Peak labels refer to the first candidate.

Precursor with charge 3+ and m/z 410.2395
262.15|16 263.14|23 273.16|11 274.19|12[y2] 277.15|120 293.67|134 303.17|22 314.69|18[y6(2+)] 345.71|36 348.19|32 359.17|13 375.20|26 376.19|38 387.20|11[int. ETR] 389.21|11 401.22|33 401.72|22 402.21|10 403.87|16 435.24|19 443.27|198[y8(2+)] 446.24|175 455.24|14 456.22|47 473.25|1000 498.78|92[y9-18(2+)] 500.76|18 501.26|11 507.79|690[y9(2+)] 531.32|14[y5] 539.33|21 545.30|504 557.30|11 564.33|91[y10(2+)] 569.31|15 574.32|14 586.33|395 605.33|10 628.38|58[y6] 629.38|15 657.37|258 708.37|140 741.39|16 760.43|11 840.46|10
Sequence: TIETRPGSIVR, probability 0.99
Bond coverage: 6 of 10
Probably co-isolated: YALPNSR (2+), giving y2 262.15, b3 348.19, y3 376.19, y4 473.25, y5 586.33, y6 657.37

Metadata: Enzyme: trypsin. For these measurements the instrument was Orbitrap Exploris 480 and fragmentation was done by HCD.